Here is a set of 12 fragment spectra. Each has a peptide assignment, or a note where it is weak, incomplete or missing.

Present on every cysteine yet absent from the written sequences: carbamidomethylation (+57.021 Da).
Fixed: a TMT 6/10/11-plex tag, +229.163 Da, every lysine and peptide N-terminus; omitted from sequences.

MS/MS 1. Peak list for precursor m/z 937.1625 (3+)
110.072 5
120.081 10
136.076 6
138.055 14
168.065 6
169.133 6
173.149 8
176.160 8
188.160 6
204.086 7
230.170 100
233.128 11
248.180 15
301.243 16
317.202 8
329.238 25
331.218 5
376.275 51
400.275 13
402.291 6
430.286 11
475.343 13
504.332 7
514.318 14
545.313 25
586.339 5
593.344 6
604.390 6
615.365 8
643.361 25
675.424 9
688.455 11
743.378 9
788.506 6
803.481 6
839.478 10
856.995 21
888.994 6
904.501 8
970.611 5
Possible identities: no reliable match

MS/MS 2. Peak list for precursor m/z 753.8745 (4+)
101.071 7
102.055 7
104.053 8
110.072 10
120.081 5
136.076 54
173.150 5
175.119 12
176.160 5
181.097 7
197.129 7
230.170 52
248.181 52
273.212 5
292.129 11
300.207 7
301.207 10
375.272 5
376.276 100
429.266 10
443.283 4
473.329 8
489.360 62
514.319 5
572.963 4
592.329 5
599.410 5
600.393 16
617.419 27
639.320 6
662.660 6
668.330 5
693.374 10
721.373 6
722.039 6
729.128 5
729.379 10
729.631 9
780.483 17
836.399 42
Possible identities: none found

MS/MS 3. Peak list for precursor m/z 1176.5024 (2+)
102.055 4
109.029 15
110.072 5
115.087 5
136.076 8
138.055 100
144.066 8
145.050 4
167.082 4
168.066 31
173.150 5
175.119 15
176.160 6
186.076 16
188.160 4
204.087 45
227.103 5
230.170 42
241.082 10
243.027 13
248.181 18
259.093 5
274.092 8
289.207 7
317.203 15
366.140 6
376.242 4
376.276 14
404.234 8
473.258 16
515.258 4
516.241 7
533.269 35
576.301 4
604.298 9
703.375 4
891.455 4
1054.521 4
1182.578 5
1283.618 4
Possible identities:
- SSS[Phospho]MSS[Phospho]LTGAYTSGIPSSSR | tentative, 45%
- SSS[Phospho]MS[Phospho]SLTGAYTSGIPSSSR | speculative, 35%
- SSSMS[Phospho]S[Phospho]LTGAYTSGIPSSSR | speculative, 10%
Peak assignments (best match): y1 at 175.119, y5 at 533.269, y7 at 703.375, y9 at 891.455, y10 at 1054.521, y12 at 1182.578, y13 at 1283.618, b1 at 317.203, b2 at 404.234, y5-H2O at 515.258, y5-NH3 at 516.241, b3-H3PO4 at 473.258, b4-H3PO4 at 604.298, a1 at 289.207, a2 at 376.242, Imm-Y at 136.076, intact tag at 230.170

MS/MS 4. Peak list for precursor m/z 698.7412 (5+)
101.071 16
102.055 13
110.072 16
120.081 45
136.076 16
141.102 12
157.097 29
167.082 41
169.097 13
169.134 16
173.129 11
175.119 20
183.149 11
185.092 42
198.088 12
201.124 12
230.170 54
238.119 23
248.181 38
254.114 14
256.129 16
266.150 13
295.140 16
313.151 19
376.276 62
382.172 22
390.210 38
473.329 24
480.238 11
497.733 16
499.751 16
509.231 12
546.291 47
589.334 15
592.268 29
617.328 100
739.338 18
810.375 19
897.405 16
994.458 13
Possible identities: unknown

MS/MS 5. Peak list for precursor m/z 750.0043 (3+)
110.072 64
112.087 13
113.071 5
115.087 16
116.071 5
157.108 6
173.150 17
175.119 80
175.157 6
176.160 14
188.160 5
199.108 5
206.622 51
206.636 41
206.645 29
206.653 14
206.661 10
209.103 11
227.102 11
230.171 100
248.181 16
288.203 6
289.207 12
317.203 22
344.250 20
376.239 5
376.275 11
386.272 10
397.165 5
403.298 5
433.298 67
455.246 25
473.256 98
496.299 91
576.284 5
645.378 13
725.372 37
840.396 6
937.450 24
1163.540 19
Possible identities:
- SSS[Phospho]PCRTPEPDNDAHLR | fair, 70%
- SS[Phospho]SPCRTPEPDNDAHLR | speculative, 20%
- SSSPCRT[Phospho]PEPDNDAHLR | speculative, 5%
Peak assignments (best match): y1 at 175.119, y2 at 288.203, y4 at 496.299, y6 at 725.372, y7 at 840.396, y8 at 937.450, y10 at 1163.540, b1 at 317.203, y1-H2O at 157.108, b3-H3PO4 at 473.256, a1 at 289.207, a2 at 376.239, internal TP at 199.108, internal AH at 209.103, internal PE at 227.102, Imm-H at 110.072, Imm-R-NH3 at 112.087, intact tag at 230.171

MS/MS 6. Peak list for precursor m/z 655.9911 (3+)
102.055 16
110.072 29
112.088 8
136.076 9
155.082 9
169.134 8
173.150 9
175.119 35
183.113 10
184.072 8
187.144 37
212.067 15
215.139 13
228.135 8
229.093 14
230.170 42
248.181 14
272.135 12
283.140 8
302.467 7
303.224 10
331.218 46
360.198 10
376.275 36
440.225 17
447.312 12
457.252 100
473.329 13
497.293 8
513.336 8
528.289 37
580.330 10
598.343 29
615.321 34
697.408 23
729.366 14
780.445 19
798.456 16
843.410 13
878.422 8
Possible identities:
- TPS[Phospho]TVTLNNNSAPANR | fair, 70%
- TPST[Phospho]VTLNNNSAPANR | speculative, 20%
Peak assignments (best match): y1 at 175.119, y3 at 360.198, y4 at 457.252, y5 at 528.289, y6 at 615.321, y7 at 729.366, y8 at 843.410, b1 at 331.218, y2-NH3 at 272.135, y4-NH3 at 440.225, b3-H3PO4 at 497.293, b4-H3PO4 at 598.343, b5-H3PO4 at 697.408, b6-H3PO4 at 798.456, b6-H2O at 878.422, a1 at 303.224, internal TL-CO at 187.144, internal TL at 215.139, internal LN at 228.135, internal NN at 229.093, internal PAN at 283.140, Imm-R-NH3 at 112.088, intact tag at 230.170

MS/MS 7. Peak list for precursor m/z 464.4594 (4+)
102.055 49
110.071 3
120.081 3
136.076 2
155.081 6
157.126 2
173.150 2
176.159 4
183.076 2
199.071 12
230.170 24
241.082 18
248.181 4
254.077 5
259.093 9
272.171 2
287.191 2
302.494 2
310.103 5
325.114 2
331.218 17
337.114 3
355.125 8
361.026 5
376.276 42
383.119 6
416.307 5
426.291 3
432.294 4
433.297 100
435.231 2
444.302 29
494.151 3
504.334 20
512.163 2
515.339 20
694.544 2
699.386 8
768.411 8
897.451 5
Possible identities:
- TIAS[Phospho]DS[Phospho]EEEAGK | firm, 99%
Peak assignments: y1 at 376.276, y2 at 433.297, y3 at 504.334, b1 at 331.218, b2 at 444.302, b3 at 515.339, b2-H2O at 426.291, b5-H3PO4 at 699.386, a2 at 416.307, internal EE-H2O at 241.082, internal EE at 259.093, Imm-E at 102.055, intact tag at 230.170

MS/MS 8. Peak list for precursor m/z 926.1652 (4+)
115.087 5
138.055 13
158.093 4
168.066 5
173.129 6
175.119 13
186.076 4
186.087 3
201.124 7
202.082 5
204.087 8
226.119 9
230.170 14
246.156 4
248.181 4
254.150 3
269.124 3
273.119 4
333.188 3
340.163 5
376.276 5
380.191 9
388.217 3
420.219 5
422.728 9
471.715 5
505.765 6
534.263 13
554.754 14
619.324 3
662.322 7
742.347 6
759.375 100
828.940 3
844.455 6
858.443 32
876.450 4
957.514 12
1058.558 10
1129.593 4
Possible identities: none found

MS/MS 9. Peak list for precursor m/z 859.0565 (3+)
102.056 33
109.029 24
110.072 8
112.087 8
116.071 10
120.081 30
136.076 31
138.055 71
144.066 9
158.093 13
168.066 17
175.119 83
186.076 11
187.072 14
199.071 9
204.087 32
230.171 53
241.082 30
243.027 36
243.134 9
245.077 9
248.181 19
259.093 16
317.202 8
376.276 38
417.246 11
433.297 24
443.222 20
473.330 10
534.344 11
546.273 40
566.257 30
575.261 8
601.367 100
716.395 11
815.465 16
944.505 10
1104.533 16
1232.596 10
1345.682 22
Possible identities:
- SNDRNS[Phospho]MDIQCEVDALLER isolated at M+1 | firm, 99%
Peak assignments: y1 at 175.119, y3 at 417.246, y5 at 601.367, y6 at 716.395, y7 at 815.465, y8 at 944.505, y9 at 1104.533, y10 at 1232.596, y11 at 1345.682, b1 at 317.202, b3 at 546.273, y1-NH3 at 158.093, b6-H3PO4++ at 443.222, b8-H3PO4++ at 566.257, internal DA at 187.072, internal LE at 243.134, Imm-E at 102.056, Imm-R-NH3 at 112.087, intact tag at 230.171

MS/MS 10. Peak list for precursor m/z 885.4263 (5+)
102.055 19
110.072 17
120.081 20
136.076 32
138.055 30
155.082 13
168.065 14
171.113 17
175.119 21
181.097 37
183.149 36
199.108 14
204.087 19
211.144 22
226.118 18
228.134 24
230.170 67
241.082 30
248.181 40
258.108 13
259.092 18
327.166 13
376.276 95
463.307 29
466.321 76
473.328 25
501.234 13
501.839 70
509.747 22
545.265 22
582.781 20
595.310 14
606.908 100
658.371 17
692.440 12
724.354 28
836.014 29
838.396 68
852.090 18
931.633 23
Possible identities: no peptide assigned

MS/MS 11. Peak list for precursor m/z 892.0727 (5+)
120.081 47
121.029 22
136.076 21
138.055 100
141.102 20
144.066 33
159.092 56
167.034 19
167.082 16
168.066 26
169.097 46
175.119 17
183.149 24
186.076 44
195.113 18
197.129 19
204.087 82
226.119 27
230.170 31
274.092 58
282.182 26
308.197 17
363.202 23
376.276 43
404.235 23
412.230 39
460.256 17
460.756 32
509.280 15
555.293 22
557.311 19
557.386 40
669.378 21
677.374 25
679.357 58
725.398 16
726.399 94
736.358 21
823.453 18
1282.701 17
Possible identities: no confident match

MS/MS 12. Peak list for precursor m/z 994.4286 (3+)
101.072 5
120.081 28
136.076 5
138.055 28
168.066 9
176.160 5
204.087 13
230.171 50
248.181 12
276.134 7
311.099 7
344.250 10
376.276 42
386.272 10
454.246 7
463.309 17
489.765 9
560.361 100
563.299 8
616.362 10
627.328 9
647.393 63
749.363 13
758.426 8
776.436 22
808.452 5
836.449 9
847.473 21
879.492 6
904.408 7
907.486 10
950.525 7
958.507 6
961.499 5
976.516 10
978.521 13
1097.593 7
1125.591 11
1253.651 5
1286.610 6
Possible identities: none found

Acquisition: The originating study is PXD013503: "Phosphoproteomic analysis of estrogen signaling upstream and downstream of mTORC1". Taxon: Homo sapiens. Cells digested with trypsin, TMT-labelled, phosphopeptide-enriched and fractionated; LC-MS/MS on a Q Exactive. The spectra were recorded on Q Exactive.